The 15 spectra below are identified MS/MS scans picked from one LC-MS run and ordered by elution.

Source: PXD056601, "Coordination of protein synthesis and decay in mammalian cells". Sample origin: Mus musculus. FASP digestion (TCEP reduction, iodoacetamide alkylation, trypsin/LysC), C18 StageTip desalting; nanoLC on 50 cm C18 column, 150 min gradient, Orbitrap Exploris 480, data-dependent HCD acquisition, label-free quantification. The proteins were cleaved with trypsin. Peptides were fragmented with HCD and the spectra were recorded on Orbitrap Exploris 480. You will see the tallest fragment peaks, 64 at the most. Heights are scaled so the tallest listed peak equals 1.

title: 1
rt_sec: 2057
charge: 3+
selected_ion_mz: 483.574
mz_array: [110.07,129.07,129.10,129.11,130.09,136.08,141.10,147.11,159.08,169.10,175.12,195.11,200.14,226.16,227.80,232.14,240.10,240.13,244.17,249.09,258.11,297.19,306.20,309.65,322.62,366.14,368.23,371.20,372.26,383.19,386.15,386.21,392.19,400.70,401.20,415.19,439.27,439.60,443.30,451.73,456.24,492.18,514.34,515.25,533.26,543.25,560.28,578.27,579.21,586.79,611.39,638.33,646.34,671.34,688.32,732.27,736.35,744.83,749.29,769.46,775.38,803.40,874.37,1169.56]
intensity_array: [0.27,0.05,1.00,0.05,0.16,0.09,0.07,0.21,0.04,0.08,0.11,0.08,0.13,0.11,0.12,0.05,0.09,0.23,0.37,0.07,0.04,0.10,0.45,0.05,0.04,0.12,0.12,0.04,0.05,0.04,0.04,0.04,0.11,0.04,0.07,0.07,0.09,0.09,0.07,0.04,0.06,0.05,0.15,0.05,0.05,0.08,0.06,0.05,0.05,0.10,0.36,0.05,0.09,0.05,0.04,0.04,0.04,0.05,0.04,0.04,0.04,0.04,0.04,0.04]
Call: M[Oxidation]TENSTSAPAAKPK 99%
PTMs: oxidation on M1
Formula: C59H101N17O23S
Annotation:
129.10 → y1-H2O
306.20 → y6++
244.17 → y2
611.39 → y6
240.13 → internal APA
147.11 → y1
130.09 → y1-NH3
514.34 → y5
368.23 → internal PAAK
226.16 → y2-H2O
297.19 → internal AKP
443.30 → y4
249.09 → b2
372.26 → y3
579.21 → b5
492.18 → b4
769.46 → y8

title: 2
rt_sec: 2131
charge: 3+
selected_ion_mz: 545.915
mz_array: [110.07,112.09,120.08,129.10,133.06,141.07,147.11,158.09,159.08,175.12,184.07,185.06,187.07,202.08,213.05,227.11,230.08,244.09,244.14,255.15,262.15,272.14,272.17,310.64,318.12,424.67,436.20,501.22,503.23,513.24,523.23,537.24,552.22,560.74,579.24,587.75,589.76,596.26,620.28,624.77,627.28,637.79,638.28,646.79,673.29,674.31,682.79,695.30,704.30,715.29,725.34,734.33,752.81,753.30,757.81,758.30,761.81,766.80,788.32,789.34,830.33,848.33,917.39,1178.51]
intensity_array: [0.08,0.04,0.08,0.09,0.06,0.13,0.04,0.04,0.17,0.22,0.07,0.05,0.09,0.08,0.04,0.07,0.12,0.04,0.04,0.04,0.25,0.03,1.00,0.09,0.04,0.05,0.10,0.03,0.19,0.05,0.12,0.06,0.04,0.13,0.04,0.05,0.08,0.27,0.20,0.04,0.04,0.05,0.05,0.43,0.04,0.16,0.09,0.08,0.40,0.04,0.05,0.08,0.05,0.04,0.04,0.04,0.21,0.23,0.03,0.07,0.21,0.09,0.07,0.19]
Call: GEGGFQDHQHRDPR 90%
PTMs: none
Formula: C67H98N26O23
Annotation:
272.17 → y2
175.12 → y1
159.08 → a2
187.07 → b2
682.79 → b12++
110.07 → immonium H
120.08 → immonium F
725.34 → y12++
255.15 → y2-NH3
112.09 → immonium R-NH3
244.09 → b3
158.09 → y1-NH3
Probable second peptide in the scan: NDDTADRDNPSTC[Carbamidomethyl]R, charge 3, m/z 546.23; its peaks: b2 230.08, y3 436.20, y4 523.23, y5 620.28, y6 734.33, b7 788.32

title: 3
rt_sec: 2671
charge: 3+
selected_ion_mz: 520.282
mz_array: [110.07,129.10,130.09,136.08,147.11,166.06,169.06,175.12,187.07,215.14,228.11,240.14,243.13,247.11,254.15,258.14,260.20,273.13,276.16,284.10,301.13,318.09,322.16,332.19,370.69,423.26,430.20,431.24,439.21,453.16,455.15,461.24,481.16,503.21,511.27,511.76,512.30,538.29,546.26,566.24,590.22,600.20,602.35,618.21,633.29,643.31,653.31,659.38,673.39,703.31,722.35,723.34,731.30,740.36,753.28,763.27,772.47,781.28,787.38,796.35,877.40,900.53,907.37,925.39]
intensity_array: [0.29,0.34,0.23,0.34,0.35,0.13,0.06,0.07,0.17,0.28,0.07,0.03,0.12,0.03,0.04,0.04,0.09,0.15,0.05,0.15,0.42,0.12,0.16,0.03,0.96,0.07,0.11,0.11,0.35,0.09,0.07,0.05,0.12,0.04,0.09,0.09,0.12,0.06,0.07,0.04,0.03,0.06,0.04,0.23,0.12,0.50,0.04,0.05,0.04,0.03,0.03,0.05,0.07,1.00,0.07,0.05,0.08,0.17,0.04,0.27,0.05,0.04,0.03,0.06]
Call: KLETGEEVATEKPK 90%
PTMs: none
Formula: C67H115N17O25
Annotation:
147.11 → y1
129.10 → y1-H2O
130.09 → y1-NH3
772.47 → y7
787.38 → b7
673.39 → y6
602.35 → y5
Probable second peptide in the scan: LEYGDNAEK, charge 2, m/z 519.74; its peaks: b2 243.13, y4 461.24, y6 633.29, y7 796.35, y8 925.39

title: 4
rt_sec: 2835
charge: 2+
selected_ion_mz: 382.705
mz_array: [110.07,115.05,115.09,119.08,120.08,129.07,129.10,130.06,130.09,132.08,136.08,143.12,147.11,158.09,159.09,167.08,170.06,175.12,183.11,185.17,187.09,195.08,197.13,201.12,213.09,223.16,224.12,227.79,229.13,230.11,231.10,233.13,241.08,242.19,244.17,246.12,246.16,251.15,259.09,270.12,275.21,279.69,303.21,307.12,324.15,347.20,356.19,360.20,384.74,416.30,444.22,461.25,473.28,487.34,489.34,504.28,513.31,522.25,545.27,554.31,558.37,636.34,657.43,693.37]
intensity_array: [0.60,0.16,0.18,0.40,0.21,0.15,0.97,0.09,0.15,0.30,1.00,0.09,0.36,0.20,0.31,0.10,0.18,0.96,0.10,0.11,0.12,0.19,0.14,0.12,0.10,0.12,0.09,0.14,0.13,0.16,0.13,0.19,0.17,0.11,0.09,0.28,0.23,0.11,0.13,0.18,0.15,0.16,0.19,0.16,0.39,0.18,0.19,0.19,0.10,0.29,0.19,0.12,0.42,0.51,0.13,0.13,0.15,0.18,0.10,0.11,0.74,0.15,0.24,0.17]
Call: AGYLNAR 99%
PTMs: none
Formula: C33H53N11O10
Annotation:
136.08 → immonium Y
175.12 → y1
473.28 → y4
246.16 → y2
158.09 → y1-NH3
360.20 → y3
693.37 → y6
129.07 → b2
636.34 → y5
229.13 → y2-NH3

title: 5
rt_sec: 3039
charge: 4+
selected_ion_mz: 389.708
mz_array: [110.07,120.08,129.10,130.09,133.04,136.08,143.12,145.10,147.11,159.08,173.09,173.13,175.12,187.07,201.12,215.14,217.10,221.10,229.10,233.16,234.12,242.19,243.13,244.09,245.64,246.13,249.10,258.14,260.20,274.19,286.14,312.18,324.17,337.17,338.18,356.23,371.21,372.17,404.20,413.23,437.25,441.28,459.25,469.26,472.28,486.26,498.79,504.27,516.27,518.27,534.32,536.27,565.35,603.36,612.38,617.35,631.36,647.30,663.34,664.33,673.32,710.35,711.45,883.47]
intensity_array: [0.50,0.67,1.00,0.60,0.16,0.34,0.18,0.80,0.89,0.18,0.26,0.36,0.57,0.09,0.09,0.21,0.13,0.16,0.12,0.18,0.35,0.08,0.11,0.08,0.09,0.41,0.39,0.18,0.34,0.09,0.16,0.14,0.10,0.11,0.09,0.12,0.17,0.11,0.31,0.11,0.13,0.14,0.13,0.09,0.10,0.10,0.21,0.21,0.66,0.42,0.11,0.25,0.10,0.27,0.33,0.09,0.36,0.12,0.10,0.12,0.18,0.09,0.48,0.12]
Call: TVDATGKEVELTHR 90%
PTMs: none
Formula: C65H110N20O24
Annotation:
175.12 → y1
110.07 → immonium H
173.13 → a2
312.18 → y2
883.47 → y7
413.23 → y3
201.12 → b2

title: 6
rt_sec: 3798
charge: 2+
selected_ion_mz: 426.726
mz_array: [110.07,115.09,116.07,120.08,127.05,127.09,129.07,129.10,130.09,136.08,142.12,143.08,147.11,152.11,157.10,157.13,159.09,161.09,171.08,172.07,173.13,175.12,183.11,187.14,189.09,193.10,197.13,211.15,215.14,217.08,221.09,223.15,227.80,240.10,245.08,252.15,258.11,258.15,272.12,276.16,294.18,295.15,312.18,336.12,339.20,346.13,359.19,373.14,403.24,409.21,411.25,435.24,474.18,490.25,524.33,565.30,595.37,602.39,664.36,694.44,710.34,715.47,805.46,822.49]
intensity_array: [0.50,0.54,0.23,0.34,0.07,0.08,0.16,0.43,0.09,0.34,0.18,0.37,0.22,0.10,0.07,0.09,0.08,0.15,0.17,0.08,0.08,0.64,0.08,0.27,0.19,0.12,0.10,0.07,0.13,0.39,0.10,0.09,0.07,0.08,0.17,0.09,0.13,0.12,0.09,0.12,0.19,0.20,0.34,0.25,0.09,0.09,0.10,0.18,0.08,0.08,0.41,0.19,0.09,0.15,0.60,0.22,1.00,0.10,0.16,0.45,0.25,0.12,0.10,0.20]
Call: STVGVDFK 90%
PTMs: none
Formula: C38H61N9O13
Annotation:
129.10 → y1-H2O
120.08 → immonium F
565.30 → y5
147.11 → y1
189.09 → b2
294.18 → y2
171.08 → b2-H2O
664.36 → y6
161.09 → a2
130.09 → y1-NH3
409.21 → y3
Probable second peptide in the scan: LTDEQVALVHR, charge 3, m/z 427.57; its peaks: y1 175.12, b2 215.14, y3 411.25, y4 524.33, y5 595.37, y6 694.44, y7 822.49

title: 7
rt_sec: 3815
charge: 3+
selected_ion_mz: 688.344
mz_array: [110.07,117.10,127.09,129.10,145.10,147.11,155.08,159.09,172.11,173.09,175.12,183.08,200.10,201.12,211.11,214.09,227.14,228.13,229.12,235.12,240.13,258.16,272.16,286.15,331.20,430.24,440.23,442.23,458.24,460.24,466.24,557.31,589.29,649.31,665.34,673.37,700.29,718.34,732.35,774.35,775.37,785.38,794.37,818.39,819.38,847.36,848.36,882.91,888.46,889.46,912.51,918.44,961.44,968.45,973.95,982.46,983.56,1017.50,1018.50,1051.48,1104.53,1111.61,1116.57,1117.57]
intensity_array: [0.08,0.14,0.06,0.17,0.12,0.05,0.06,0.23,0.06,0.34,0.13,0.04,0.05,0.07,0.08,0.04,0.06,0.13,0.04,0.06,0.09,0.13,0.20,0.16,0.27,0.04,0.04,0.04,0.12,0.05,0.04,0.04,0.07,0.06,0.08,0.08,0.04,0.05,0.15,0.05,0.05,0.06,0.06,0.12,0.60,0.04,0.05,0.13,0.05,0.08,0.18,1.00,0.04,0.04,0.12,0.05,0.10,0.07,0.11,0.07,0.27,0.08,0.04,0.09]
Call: QASGSSAEPHQAPLLSTEPR 90%
PTMs: none
Formula: C86H139N27O32
Annotation:
912.51 → y8
175.12 → y1
983.56 → y9
110.07 → immonium H
673.37 → y12++
1111.61 → y10
589.29 → y5
172.11 → a2
200.10 → b2
700.29 → b8-H2O
183.08 → b2-NH3

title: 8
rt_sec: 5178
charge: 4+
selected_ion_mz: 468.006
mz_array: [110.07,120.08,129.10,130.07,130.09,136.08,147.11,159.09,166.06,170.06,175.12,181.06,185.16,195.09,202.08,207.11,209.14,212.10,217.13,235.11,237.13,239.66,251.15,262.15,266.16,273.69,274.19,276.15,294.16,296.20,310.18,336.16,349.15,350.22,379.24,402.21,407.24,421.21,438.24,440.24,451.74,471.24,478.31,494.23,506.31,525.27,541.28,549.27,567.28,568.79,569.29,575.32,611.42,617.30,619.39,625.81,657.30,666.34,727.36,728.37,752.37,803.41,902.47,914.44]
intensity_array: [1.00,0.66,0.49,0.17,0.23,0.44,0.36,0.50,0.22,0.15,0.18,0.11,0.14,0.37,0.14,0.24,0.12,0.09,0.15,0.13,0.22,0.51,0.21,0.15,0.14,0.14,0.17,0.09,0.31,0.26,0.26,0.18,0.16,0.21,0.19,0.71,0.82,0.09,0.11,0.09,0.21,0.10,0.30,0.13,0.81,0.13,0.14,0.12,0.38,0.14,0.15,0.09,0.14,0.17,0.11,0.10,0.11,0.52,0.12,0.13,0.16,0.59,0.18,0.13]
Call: VIHGVINSFVHVEQYK 99%
PTMs: none
Formula: C87H133N23O23
Annotation:
110.07 → immonium H
407.24 → b4
506.31 → b5
402.21 → y6++
120.08 → immonium F
803.41 → y6
666.34 → y5
129.10 → y1-H2O
136.08 → immonium Y
567.28 → y4
195.09 → internal HG
147.11 → y1
294.16 → internal HGV
478.31 → a5
310.18 → y2
207.11 → internal SF-CO
130.09 → y1-NH3
237.13 → internal VH
251.15 → internal IH
350.22 → b3
451.74 → y7++
379.24 → a4
902.47 → y7
617.30 → y10-NH3++
349.15 → internal NSF
569.29 → y9++ iso1
202.08 → internal NS
185.16 → a2
568.79 → y9++
235.11 → internal SF
494.23 → internal HVEQ
525.27 → y8++
209.14 → internal VH-CO
549.27 → y4-H2O
438.24 → y3
619.39 → b6
625.81 → y10++
471.24 → internal SFVH
421.21 → y3-NH3

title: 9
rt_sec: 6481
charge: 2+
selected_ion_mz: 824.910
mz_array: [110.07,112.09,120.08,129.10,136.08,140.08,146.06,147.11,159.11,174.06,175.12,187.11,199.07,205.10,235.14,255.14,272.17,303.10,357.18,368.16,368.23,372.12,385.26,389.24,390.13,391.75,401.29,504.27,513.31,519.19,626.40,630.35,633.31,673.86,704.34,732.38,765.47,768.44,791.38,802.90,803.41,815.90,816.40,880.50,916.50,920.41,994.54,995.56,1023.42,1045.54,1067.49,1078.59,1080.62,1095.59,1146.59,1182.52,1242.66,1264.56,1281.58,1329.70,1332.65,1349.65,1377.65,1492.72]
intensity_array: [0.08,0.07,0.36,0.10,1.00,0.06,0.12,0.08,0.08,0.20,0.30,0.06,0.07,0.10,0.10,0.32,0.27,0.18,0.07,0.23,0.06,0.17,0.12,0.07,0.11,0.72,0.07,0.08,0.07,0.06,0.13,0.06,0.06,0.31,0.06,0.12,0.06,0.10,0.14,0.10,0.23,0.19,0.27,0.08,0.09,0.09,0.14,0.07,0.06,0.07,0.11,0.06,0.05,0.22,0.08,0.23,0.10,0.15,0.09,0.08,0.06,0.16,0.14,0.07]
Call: [Acetyl]-MESFTNDRLQLPR 99%
PTMs: acetylation on the N-terminus
Formula: C70H113N21O23S
Annotation:
391.75 → y6++
120.08 → immonium F
255.14 → y2-NH3
673.86 → y11++
175.12 → y1
816.40 → precursor-NH3++
272.17 → y2
1095.59 → y9-NH3
174.06 → b1
815.90 → precursor-H2O++
303.10 → b2
372.12 → b3-H2O
1349.65 → a11
1264.56 → b10
994.54 → y8-NH3
1377.65 → b11
626.40 → y5
146.06 → a1
385.26 → y3
390.13 → b3
1242.66 → y10-NH3
1329.70 → y11-NH3
880.50 → y7-NH3
513.31 → y4
112.09 → immonium R-NH3
1023.42 → b8
519.19 → b4-H2O
368.23 → y3-NH3
765.47 → y6-NH3
Probable second peptide in the scan: FGYVDFESAEDLEK, charge 2, m/z 824.87; its peaks: y1 147.11, b2 205.10, b3 368.16, y3 389.24, y4 504.27, y5 633.31, y6 704.34, y7 791.38, y9 1067.49, y10 1182.52, y11 1281.58

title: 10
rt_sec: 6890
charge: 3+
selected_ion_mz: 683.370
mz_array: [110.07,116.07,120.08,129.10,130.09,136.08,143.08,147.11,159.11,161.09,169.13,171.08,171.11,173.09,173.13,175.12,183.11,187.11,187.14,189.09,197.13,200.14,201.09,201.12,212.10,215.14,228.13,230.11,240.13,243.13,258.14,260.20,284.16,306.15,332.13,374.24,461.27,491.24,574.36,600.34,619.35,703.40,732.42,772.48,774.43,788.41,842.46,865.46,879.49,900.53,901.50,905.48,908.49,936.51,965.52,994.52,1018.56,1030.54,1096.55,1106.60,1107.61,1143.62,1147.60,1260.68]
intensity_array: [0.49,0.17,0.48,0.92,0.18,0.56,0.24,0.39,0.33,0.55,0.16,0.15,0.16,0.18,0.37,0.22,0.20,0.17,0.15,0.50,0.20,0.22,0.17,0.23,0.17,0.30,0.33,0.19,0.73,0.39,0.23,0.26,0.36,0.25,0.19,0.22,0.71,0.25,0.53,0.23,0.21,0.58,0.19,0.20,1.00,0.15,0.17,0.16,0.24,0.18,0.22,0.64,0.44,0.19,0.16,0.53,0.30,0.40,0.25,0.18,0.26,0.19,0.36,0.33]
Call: TSLETQKLELMAEISNLK 99%
PTMs: none
Formula: C88H154N22O31S
Annotation:
774.43 → y7
129.10 → y1-H2O
461.27 → y4
905.48 → y8
703.40 → y6
161.09 → a2
574.36 → y5
189.09 → b2
1030.54 → b9
243.13 → internal LE
147.11 → y1
173.13 → internal SL-CO
284.16 → b3-H2O
1147.60 → y10
228.13 → internal NL
1260.68 → y11
1018.56 → y9
215.14 → internal LE-CO
260.20 → y2
201.12 → internal SL
200.14 → internal NL-CO
374.24 → y3
901.50 → b8
183.11 → internal SL-H2O
332.13 → internal MAE
1143.62 → b10
230.11 → internal TQ
130.09 → y1-NH3
173.09 → internal AE-CO
212.10 → internal TQ-H2O
201.09 → internal AE
965.52 → y17-NH3++
865.46 → y15-NH3++
788.41 → b7
171.08 → b2-H2O
Probable second peptide in the scan: GSLLDFLKGETGK, charge 2, m/z 682.87; its peaks: b3 258.14, y5 491.24, y7 732.42, y8 879.49, y9 994.52, y10 1107.61

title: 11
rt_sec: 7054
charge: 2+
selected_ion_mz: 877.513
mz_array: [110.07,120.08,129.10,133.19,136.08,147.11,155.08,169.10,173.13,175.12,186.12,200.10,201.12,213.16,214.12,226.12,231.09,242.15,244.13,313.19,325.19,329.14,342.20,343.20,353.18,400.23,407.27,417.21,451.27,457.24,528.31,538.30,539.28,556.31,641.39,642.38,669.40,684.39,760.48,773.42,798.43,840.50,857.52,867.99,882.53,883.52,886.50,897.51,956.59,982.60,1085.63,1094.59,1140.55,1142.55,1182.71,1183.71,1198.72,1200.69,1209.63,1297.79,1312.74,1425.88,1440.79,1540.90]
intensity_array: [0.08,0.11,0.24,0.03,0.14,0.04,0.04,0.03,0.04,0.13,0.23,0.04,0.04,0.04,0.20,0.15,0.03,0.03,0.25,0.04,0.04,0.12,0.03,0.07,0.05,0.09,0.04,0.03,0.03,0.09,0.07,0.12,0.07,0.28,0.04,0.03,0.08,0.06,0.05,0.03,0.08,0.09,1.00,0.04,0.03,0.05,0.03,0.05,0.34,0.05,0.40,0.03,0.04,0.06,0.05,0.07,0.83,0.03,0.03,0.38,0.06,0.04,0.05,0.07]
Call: NVDKVLEVPPIVYLR 99%
PTMs: none
Formula: C82H136N20O22
Annotation:
857.52 → y7
1198.72 → y10
1085.63 → y9
1297.79 → y11
956.59 → y8
556.31 → b5
244.13 → internal DK
186.12 → a2
214.12 → b2
136.08 → immonium Y
175.12 → y1
538.30 → b5-H2O
329.14 → b3
840.50 → y7-NH3
457.24 → b4
798.43 → b7
669.40 → b6
539.28 → b5-NH3
343.20 → internal VDK
1540.90 → y13
897.51 → b8
760.48 → y6
1425.88 → y12
213.16 → internal VL
451.27 → y3
342.20 → internal VLE

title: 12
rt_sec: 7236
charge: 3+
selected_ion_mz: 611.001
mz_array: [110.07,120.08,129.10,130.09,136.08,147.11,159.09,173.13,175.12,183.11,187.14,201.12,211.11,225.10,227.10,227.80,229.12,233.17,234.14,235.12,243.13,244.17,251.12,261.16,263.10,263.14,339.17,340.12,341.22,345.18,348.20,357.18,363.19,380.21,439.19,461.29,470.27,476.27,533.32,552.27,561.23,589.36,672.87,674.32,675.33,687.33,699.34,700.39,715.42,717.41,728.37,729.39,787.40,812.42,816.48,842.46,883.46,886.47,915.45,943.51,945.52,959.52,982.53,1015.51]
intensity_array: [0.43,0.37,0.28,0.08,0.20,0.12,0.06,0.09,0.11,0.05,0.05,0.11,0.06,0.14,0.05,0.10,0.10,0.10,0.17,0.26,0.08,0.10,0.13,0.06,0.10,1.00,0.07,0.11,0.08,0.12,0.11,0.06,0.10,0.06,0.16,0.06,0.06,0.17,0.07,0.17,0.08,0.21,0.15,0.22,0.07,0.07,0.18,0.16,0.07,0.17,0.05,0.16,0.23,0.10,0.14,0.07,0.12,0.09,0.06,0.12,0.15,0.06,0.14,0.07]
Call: MDDKALLVEVQLLESK 99%
PTMs: none
Formula: C80H139N19O27S
Annotation:
129.10 → y1-H2O
787.40 → b7
674.32 → b6
589.36 → y5
476.27 → y4
234.14 → y2
717.41 → y6
700.39 → y6-NH3
945.52 → y8
816.48 → y7
345.18 → y3-H2O
147.11 → y1
363.19 → y3
886.47 → b8
561.23 → b5
341.22 → internal VQL
130.09 → y1-NH3
339.17 → internal EVQ-H2O
1015.51 → b9
357.18 → internal EVQ

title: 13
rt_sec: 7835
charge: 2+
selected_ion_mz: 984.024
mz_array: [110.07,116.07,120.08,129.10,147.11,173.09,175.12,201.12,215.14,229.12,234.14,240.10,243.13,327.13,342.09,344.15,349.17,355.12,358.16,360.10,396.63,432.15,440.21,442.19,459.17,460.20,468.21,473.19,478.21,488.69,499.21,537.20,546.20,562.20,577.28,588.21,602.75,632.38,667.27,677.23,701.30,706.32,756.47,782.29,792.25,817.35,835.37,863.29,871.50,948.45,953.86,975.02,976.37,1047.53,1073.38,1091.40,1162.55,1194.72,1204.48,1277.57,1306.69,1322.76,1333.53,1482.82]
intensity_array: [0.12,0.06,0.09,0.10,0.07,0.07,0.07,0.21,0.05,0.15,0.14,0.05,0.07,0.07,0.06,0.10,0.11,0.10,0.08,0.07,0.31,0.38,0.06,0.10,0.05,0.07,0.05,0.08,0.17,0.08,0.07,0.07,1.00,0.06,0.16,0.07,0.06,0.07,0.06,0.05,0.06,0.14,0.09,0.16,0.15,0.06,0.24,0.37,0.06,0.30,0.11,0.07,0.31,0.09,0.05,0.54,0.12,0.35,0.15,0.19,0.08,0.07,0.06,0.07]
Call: QQDLC[Carbamidomethyl]QPLLDAVLANIR 90%
PTMs: carbamidomethylation on C5
Formula: C84H143N25O27S
Annotation:
1194.72 → y11
355.12 → b3-NH3
756.47 → y7
1482.82 → y13
975.02 → precursor-H2O++
1322.76 → y12
175.12 → y1
871.50 → y8
468.21 → b4-NH3
240.10 → b2-NH3

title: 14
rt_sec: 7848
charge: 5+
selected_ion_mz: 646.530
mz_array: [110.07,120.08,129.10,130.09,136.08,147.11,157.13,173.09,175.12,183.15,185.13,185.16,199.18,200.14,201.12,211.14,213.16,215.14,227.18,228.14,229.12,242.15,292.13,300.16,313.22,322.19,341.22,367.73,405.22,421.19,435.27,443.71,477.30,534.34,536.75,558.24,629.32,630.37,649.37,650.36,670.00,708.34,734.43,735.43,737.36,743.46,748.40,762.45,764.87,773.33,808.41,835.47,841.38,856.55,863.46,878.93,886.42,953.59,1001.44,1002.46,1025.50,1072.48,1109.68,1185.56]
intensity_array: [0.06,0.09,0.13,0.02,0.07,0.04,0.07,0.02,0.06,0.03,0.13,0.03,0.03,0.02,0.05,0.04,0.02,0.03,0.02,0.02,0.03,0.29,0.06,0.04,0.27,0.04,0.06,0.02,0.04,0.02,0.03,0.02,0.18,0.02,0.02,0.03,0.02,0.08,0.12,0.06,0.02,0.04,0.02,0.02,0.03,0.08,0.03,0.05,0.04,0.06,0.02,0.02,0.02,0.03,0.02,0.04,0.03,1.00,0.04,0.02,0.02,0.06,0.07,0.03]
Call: ALHLVDIQEAMATAHVTEILADIQSHMDR 99%
PTMs: none
Formula: C138H226N40O45S2
Annotation:
185.13 → b2
649.37 → b6
157.13 → a2
773.33 → y6
175.12 → y1
110.07 → immonium H
1072.48 → y9
762.45 → b7
1001.44 → y8
322.19 → b3
764.87 → y13++
300.16 → internal LAD
737.36 → y20+++
558.24 → y4
886.42 → y7
1185.56 → y10
435.27 → b4
534.34 → b5
536.75 → y9++
443.71 → y7++
670.00 → y18+++
421.19 → y3
Probable second peptide in the scan: LAGVPLIGWVLR, charge 2, m/z 647.41; its peaks: b3 242.15, b4 341.22, y5 630.37, y6 743.46, y8 953.59, y10 1109.68

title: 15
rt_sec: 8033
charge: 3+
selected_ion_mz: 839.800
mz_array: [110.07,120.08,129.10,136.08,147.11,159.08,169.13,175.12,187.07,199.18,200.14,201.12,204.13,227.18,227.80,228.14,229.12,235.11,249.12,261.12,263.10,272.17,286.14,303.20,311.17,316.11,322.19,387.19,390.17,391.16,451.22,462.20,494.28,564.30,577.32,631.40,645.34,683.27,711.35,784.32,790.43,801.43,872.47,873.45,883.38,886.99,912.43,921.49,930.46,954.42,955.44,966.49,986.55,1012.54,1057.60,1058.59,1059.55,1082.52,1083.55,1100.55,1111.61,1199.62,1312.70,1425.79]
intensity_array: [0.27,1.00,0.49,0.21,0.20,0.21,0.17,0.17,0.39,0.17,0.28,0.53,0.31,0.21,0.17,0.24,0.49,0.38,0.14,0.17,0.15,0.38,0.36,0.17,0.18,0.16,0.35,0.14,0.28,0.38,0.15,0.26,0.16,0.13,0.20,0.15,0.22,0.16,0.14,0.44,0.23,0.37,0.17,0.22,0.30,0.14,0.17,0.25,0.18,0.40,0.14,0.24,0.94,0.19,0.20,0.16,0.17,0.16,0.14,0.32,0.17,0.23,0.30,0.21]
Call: DFQALGLPLHLLVNNAGVMLEPR 90%
PTMs: none
Formula: C114H185N31O31S
Annotation:
120.08 → immonium F
235.11 → a2
272.17 → y2
391.16 → b3
801.43 → y7
1100.55 → y10
1312.70 → y12
110.07 → immonium H
462.20 → b4
228.14 → internal AGV
1199.62 → y11
645.34 → y5
1425.79 → y13
872.47 → y8
175.12 → y1
263.10 → b2
886.99 → y16++
Probable second peptide in the scan: VETGVLKPGMVVTFAPVNVTTEVK, charge 3, m/z 839.13; its peaks: y1 147.11, b2 229.12, b4 387.19, y5 577.32, y7 790.43, y9 986.55, b11 1111.61